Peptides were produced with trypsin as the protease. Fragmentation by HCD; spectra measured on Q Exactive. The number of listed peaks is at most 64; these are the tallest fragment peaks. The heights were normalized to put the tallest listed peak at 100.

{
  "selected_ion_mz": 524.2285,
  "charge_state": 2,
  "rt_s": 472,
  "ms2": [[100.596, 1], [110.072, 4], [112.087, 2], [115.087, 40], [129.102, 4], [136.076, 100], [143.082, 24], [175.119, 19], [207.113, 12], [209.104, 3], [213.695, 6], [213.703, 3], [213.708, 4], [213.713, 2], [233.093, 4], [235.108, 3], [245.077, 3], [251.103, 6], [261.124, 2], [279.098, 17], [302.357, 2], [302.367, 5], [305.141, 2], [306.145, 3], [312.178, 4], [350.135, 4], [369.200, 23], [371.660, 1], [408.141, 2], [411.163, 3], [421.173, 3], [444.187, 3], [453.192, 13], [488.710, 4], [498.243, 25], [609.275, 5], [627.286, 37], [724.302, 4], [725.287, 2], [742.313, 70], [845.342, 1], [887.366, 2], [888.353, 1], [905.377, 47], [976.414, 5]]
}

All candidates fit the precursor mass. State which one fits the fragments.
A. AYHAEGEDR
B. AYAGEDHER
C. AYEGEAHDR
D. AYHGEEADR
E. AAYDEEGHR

E - AAYDEEGHR. Matches (b and y ions) = 4 for A, 7 for B, 7 for C, 4 for D and 14 for E.

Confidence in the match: near certain, 99%
Assigned peaks:
H immonium: 110.072
R-NH3 immonium: 112.087
a2: 115.087
Y immonium: 136.076
b2: 143.082
y1: 175.119
internal AY-CO: 207.113
internal AY: 235.108
internal DE: 245.077
internal YD-CO: 251.103
internal YD: 279.098
y5-H2O++: 305.141
b3: 306.145
y2: 312.178
internal AYD: 350.135
y3: 369.200
y6++: 371.660
internal YDE: 408.141
b4: 421.173
y7-H2O++: 444.187
y7++: 453.192
y8++: 488.710
y4: 498.243
y5-H2O: 609.275
y5: 627.286
y6-H2O: 724.302
y6-NH3: 725.287
y6: 742.313
y7-H2O: 887.366
y7-NH3: 888.353
y7: 905.377
y8: 976.414